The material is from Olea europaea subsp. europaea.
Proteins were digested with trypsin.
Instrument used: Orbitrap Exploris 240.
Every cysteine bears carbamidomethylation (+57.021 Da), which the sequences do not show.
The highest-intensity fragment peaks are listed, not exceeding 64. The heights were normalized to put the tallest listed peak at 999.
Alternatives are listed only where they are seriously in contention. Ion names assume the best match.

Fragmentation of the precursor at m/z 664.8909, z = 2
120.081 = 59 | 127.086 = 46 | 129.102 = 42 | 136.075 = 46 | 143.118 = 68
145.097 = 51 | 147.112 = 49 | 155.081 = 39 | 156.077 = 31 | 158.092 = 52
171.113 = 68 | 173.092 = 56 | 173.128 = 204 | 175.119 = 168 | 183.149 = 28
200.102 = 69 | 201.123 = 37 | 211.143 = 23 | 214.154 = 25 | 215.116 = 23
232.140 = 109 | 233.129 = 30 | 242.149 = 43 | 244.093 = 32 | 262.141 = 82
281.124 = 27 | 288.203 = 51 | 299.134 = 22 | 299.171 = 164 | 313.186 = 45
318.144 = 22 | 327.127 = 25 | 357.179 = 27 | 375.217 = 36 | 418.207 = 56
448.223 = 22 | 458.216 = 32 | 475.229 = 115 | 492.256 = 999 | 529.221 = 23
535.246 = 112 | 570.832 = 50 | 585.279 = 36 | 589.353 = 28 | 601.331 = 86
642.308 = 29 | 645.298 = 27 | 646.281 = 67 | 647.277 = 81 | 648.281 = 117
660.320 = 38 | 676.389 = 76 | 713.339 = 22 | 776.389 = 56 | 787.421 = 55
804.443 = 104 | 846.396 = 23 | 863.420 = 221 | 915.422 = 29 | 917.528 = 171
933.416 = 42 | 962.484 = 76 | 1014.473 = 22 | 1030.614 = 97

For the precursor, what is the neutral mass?
1327.767 Da, the result of (m/z minus 1.00728) times 2.

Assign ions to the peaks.
  917.528 y8
  299.171 b3
  804.443 y7
  1030.614 y9
  262.141 y2
  676.389 y6
  143.118 a2
  171.113 b2
  787.421 y7-NH3
  570.832 y10-H2O++
  147.112 y1
  313.186 internal-AQL
  129.102 y1-H2O
  375.217 y3
  589.353 y5

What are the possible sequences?
VAQLLQSTLIDK
Conf.: high

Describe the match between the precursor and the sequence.
The calculated m/z is 664.8928, so the error is -2.9 ppm.